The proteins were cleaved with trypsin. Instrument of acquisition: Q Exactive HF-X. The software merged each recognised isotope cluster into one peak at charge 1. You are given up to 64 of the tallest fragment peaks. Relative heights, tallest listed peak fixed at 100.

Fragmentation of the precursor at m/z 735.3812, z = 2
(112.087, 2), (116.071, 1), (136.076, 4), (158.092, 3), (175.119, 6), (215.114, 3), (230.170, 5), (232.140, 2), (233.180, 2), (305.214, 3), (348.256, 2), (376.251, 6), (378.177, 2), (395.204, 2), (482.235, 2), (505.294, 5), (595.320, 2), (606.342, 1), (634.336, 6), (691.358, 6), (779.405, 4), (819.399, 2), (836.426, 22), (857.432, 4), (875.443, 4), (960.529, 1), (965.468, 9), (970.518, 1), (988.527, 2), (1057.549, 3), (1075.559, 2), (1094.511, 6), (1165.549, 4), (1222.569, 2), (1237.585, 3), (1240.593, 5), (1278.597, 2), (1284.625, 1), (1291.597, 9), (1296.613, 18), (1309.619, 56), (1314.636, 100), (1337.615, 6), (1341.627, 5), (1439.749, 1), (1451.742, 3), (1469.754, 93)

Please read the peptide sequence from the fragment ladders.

Precursor neutral mass is 1468.748 Da (m/z 735.3812, charge state 2+).

y ladder from the C-terminus, baseline water + proton = 19.018:
y1 175.119: +156.101 = R
y2 232.140: +57.021 = G
y3 395.204: +163.064 = Y
y4 482.235: +87.031 = S
y5 595.320: +113.085 = L/I
y7 779.405: +184.085 = perhaps P + S (order unknown)
y8 836.426: +57.021 = G
y9 965.468: +129.042 = E
y10 1094.511: +129.043 = E
Going from the last y ion to the whole peptide (MH+): 375.24 = A with the terminal +304.21

b series, read from the N-terminus, beginning at a proton (1.007):
b1 376.251: +375.244 = A with the terminal +304.21
b2 505.294: +129.043 = E
b3 634.336: +129.042 = E
b4 691.358: +57.022 = G
b6 875.443: +184.085 = perhaps P + S (order unknown)
b7 988.527: +113.084 = L/I
b8 1075.559: +87.032 = S
The last b ion falls 376.19 short of MH+ minus water, which corresponds to a gap (residues unknown)

Together the steps give [TMTpro]-AEEG[184.085]LSYGR, with each open stretch written as its mass. Read L as L or I.

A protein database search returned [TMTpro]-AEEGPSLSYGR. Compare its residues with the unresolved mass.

184.085 Da is PS, whose residues add up to 184.085.
Its calculated mass is 1468.748 Da, and the precursor gives 1468.748.

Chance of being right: 99%
Assigned peaks:
112.087: immonium R-NH3
136.076: immonium Y
158.092: y1-NH3
175.119: y1
215.114: y2-NH3
232.140: y2
305.214: tag ion
348.256: a1
376.251: b1
378.177: y3-NH3
395.204: y3
482.235: y4
505.294: b2
595.320: y5
606.342: a3
634.336: b3
691.358: b4
779.405: y7
819.399: y8-NH3
836.426: y8
857.432: b6-H2O
875.443: b6
960.529: a7
965.468: y9
970.518: b7-H2O
988.527: b7
1057.549: b8-H2O
1075.559: b8
1094.511: y10
1469.754: parent